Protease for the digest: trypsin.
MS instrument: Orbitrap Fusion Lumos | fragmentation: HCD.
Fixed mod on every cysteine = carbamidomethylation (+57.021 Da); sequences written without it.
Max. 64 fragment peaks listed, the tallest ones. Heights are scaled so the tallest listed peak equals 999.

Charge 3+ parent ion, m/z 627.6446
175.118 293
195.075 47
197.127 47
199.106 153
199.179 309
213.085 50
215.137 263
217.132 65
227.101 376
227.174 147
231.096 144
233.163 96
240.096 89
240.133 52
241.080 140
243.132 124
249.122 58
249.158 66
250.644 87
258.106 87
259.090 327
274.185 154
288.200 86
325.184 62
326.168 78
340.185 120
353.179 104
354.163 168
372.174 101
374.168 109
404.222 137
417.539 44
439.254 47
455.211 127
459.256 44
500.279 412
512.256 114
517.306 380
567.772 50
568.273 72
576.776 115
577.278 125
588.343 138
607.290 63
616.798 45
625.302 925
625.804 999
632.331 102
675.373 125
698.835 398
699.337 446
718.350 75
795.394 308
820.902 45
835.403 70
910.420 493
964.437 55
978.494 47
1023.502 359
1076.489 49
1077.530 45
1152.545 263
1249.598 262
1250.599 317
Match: EQ[+0.9840]IIFPEIDYDKVDR
Estimated probability: 90%
Molecular formula: C85H129N19O29
Error: -4.5 ppm
Share of listed intensity explained: 79%
Fragment matches:
y1: 175.118
internal-PE-CO: 199.106
internal-II-CO: 199.179
internal-Q[+0.9840]I-CO: 215.137
internal-PE: 227.101
internal-II: 227.174
a2: 231.096
b2-H2O: 241.080
internal-Q[+0.9840]I: 243.132
y4-NH3²⁺: 250.644
b2: 259.090
internal-PEI: 340.185
b3-H2O: 354.163
b3: 372.174
internal-FPE: 374.168
internal-PEID: 455.211
y4-NH3: 500.279
y8²⁺: 512.256
y4: 517.306
y9-H2O²⁺: 567.772
y9²⁺: 576.776
y9²⁺+i: 577.278
y10²⁺: 625.302
y10²⁺+i: 625.804
y11²⁺: 698.835
y11²⁺+i: 699.337
y6: 795.394
y7: 910.420
y8: 1023.502
y9: 1152.545
b10: 1249.598
b10+i: 1250.599